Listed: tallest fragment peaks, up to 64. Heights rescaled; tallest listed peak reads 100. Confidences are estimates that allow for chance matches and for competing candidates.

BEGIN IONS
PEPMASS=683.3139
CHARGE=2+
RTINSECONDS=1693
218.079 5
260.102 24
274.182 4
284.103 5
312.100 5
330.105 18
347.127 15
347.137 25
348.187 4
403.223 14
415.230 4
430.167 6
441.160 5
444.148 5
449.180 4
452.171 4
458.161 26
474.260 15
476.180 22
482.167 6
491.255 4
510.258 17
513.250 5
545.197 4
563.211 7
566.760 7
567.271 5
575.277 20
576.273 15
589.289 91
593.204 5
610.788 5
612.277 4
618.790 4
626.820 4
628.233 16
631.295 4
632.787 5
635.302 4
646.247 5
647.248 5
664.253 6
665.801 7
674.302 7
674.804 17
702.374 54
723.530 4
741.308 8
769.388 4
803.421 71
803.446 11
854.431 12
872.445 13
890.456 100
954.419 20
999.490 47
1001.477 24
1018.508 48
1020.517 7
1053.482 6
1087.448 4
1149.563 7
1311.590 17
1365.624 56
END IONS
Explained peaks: 274.182: y2 +VR; 403.223: y3 +E; 474.260: y4 +A; 589.289: y5 +D; 702.374: y6 +L; 618.790: y11++; 593.204: b5; 664.253: b6 +A; 646.247: b6-H2O; 674.302: precursor-H2O++; 674.804: precursor-NH3++
Leading candidate: ETM[+15.9949]QSALDAEVR - 0.99
Protein match: Myosin-3 (MYH3, P11055)
Species: Homo sapiens
Cleavage: one end was not made by the enzyme
Order taken from the database: T2-S5, V11-R12

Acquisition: Enzyme: trypsin.